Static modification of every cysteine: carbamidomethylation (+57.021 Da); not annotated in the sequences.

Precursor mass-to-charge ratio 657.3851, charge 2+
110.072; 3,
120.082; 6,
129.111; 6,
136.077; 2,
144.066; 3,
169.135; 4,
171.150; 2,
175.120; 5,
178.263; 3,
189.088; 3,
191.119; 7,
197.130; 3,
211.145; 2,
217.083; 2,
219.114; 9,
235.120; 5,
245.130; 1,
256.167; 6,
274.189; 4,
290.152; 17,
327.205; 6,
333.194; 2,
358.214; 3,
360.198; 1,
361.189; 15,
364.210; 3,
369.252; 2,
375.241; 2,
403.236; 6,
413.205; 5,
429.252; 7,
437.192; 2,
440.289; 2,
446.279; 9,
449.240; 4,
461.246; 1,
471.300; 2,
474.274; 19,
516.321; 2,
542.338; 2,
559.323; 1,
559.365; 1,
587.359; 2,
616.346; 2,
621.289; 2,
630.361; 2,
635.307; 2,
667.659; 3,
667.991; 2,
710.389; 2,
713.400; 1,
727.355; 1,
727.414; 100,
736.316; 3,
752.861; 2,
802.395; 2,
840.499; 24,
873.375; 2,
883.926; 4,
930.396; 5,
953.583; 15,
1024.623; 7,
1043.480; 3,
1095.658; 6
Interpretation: AFAALIPAGVEVR [near certain]
PTMs: none
Backbone bonds with an ion: 10 of 12
Source protein: Probable transcriptional regulator (Activator) protein, CRP family (RHE_PF00499, Q2JYE8)
Residues: 193-205
Order not shown by the fragments: A1-F2, G9-V10
Annotated peaks: 175.12 y1 +R, 274.19 y2 +V, 403.24 y3 +E, 559.32 y5 +GV, 630.36 y6 +A, 727.41 y7 +P, 364.21 y7++, 840.50 y8 +I, 953.58 y9 +L, 1024.62 y10 +A, 1095.66 y11 +A, 219.11 b2 +AF, 290.15 b3 +A, 361.19 b4 +A, 474.27 b5 +L, 587.36 b6 +I, 710.39 y7-NH3, 191.12 a2, 333.19 a4, 446.28 a5, 559.37 a6, 211.15 internal IP, 256.17 internal AAL, 369.25 internal AALI, 120.08 Imm-F

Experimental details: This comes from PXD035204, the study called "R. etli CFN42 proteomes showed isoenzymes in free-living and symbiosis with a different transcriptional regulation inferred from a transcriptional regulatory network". organism=Rhizobium etli CFN 42. Sample conditions: strain: CFN42; material: bacteroids from root nodules; setting: symbiosis with Phaseolus vulgaris; time: 18 days post-inoculation. Digestion of the proteins employed trypsin. Mass spectrometer LTQ, fragmentation HCD.